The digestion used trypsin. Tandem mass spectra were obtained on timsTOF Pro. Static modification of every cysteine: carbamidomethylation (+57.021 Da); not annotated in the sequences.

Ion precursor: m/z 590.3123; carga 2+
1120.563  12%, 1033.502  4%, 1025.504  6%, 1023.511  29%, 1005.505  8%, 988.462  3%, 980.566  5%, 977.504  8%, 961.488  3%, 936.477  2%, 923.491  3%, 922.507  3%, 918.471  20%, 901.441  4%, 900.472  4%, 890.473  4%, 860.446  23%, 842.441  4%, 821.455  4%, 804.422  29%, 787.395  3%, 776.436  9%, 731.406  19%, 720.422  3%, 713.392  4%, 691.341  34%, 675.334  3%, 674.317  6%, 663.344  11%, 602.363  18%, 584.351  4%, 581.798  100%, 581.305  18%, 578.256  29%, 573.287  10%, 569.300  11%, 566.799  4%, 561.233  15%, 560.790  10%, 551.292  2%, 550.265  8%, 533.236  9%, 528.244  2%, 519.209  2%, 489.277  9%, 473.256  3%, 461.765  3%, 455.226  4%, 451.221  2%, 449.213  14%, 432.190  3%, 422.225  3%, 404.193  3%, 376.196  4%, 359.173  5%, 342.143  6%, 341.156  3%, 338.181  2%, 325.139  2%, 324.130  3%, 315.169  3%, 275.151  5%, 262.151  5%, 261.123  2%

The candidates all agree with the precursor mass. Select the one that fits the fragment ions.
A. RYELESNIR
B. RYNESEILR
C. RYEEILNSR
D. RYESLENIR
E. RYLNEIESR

Pick C, RYEEILNSR. Matches among the b and y ions: 7 for A, 3 for B, 13 for C, 5 for D and 5 for E.

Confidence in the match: 0.99
Peak annotations:
mz,ion
581.798,prec-NH3++
691.341,b5
804.422,b6
1023.511,y8
578.256,b4
860.446,y7
918.471,b7
731.406,y6
602.363,y5
581.305,prec-H2O++
561.233,b4-NH3
449.213,b3
663.344,a5
489.277,y4
776.436,a6
550.265,a4
977.504,a8
1005.505,b8
674.317,b5-NH3
262.151,y2
359.173,y3-NH3
842.441,y7-H2O
376.196,y3
890.473,a7
584.351,y5-H2O
901.441,b7-NH3
713.392,y6-H2O
988.462,b8-NH3
787.395,b6-NH3
432.190,b3-NH3
315.169,internal LNS
451.221,b7-NH3++